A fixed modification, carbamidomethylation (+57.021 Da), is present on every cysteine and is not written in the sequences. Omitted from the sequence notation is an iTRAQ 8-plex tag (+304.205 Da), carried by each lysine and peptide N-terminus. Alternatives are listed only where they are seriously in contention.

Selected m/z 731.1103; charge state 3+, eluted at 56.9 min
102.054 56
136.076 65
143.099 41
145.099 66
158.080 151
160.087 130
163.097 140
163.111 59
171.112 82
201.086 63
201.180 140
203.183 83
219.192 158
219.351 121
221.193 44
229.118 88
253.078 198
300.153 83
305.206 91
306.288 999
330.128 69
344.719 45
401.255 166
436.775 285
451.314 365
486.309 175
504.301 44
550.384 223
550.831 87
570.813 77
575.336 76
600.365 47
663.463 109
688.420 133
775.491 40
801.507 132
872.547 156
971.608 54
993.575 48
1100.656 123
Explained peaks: y1 (451.314); y2 (550.384); y3 (663.463); b2 (504.301); b3 (575.336); b4 (688.420); b5 (801.507); b6 (872.547); b7 (971.608); b8 (1100.656); y4-17 (775.491); internal AVE (300.153); internal AEE (330.128); immonium E (102.054)
Peptide: AQALIAVEVAEELVK
How sure: 99%
Alternative assignments: none close
Modified residues: only the fixed ones
Elemental formula: C85[13C]14H171N23[15N]2O29
Explained intensity: 31%
Cleavages seen: 10 of 14
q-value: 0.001
Source protein: F-ATPase delta subunit (C7M84_009298, H9LFA4)
Position in protein: 139-153
Organism: Penaeus vannamei

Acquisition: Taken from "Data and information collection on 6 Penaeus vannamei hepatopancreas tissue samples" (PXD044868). The material is from Penaeus vannamei. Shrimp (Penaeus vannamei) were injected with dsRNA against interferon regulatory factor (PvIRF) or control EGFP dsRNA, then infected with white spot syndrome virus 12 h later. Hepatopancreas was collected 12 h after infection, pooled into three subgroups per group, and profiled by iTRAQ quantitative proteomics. Sample details: material: hepatopancreas; treatment: white spot syndrome virus infection; time: 12 h post infection. The digest was prepared with trypsin. Source instrument: Q Exactive HF.